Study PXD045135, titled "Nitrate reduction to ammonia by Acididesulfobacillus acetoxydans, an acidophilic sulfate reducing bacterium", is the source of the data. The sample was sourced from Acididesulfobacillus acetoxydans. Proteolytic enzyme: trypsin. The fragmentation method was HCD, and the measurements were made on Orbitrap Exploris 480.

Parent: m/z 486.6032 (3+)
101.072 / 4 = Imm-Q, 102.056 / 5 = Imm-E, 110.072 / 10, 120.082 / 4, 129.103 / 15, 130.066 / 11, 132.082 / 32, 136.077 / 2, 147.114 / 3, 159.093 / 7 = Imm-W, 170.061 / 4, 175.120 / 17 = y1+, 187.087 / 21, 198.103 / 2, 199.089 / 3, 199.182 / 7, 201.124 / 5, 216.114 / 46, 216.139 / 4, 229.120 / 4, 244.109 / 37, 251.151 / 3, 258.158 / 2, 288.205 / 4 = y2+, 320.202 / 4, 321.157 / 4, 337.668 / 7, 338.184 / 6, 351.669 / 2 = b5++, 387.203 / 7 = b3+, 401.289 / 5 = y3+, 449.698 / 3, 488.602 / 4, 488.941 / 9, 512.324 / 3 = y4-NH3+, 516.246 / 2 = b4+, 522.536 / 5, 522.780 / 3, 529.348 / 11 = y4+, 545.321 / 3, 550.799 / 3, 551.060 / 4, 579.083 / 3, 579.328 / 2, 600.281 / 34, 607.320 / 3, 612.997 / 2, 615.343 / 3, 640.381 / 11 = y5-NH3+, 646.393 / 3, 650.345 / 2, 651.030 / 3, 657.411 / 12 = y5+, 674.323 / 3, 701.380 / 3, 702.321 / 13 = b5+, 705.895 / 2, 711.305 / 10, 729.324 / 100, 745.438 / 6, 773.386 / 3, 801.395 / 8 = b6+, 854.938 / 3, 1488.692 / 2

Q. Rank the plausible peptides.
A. TEREWVQQLLR
P(correct): 99%

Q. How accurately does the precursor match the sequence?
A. Compared with the calculated m/z (486.6002), the error amounts to +6.2 ppm.

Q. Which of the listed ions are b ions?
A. b3, b4, b5 and b6.

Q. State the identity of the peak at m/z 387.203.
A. It is b3+ at m/z 387.203: the first 3 residues (TER), charge 1+.